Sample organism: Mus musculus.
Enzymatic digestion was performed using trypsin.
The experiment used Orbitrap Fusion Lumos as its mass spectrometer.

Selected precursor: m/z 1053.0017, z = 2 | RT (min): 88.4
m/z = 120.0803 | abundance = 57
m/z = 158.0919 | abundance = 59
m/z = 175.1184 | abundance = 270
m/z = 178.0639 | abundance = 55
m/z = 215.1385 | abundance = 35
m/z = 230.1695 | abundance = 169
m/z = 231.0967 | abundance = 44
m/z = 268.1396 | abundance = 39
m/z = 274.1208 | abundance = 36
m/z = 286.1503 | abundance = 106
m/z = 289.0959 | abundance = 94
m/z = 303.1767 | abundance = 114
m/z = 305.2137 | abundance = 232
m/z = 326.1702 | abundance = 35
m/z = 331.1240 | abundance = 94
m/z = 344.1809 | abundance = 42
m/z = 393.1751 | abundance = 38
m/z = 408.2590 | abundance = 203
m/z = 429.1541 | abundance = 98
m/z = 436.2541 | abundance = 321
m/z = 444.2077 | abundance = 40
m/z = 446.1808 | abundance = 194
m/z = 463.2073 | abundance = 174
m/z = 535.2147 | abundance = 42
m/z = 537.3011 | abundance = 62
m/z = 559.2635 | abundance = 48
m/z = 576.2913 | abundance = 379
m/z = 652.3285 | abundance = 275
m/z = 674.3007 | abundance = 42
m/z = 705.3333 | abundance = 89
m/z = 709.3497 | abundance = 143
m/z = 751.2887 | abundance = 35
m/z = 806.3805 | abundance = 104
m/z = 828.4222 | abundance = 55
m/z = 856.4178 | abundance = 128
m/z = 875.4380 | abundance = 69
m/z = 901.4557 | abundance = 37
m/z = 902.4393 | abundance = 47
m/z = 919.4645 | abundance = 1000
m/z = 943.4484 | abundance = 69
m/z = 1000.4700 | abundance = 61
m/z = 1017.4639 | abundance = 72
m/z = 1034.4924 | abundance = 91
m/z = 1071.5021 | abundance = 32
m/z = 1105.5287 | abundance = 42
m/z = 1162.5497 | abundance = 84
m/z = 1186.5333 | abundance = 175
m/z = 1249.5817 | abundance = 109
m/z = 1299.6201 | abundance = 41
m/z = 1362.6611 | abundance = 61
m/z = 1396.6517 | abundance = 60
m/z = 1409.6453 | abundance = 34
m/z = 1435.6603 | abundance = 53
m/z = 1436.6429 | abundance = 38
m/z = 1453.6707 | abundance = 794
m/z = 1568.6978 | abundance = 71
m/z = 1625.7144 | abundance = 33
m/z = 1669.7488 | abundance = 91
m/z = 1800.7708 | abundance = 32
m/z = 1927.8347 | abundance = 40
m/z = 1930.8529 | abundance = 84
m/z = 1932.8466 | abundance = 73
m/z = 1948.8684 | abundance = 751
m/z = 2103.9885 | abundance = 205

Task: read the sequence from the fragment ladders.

A neutral mass of 2103.989 Da follows from the precursor at m/z 1053.0017 with charge 2+.

y ladder, starting at 19.018 for water plus a proton, read from the C-terminus:
y1 175.1184: +156.1006 = R
y2 303.1767: +128.0583 = Q
y3 463.2073: +160.0306 = C(+57.02)
y4 576.2913: +113.0840 = L/I
y5 705.3333: +129.0420 = E
y6 806.3805: +101.0472 = T
y7 919.4645: +113.0840 = L/I
y8 1034.4924: +115.0279 = D
y9 1105.5287: +71.0363 = A
y10 1162.5497: +57.0210 = G
y11 1249.5817: +87.0320 = S
y12 1396.6517: +147.0700 = F
y13 1453.6707: +57.0190 = G
y14 1568.6978: +115.0271 = a mass that would fit D
y15 1669.7488: +101.0510 = T
Step from the final y ion to the whole peptide (MH+): 435.25 = M with the terminal +304.21

The b series goes from the N-terminus, and its starting value is a proton (1.007):
b1 436.2541: +435.2468 = M with the terminal +304.21
b2 537.3011: +101.0470 = T
b3 652.3285: +115.0274 = a mass that would fit D
b4 709.3497: +57.0212 = G
b5 856.4178: +147.0681 = F
b6 943.4484: +87.0306 = S
b7 1000.4700: +57.0216 = G
b8 1071.5021: +71.0321 = A
b9 1186.5333: +115.0312 = D
b10 1299.6201: +113.0868 = L/I

So far the sequence reads (+304.21)-MT<gap 115.0274>GFSGADLTELC(+57.02)QR, with masses in place of the unread parts. Mass does not tell L from I, so L stands for either.

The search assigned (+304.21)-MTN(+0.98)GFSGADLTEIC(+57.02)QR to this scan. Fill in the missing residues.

115.0274 Da is N(+0.98), whose residues add up to 115.027.
Its calculated mass is 2103.989 Da, and the precursor gives 2103.989.

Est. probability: 99%
Identified fragments:
175.12 → y(1)
303.18 → y(2)
463.21 → y(3)
576.29 → y(4)
705.33 → y(5)
806.38 → y(6)
919.46 → y(7)
1034.49 → y(8)
1105.53 → y(9)
1162.55 → y(10)
1249.58 → y(11)
1396.65 → y(12)
1453.67 → y(13)
1568.70 → y(14)
1669.75 → y(15)
436.25 → b(1)
537.30 → b(2)
652.33 → b(3)
709.35 → b(4)
856.42 → b(5)
943.45 → b(6)
1000.47 → b(7)
1071.50 → b(8)
1186.53 → b(9)
1299.62 → b(10)
158.09 → y(1)-NH3
286.15 → y(2)-NH3
446.18 → y(3)-NH3
559.26 → y(4)-NH3
901.46 → y(7)-H2O
902.44 → y(7)-NH3
1017.46 → y(8)-NH3
1435.66 → y(13)-H2O
1436.64 → y(13)-NH3
408.26 → a(1)
828.42 → a(5)
215.14 → internal LT
231.10 → internal TE
274.12 → internal IC(+57.02)
289.10 → internal C(+57.02)Q
326.17 → internal LTE-H2O
331.12 → internal SGAD
344.18 → internal LTE
120.08 → imm(F)
305.21 → tag ion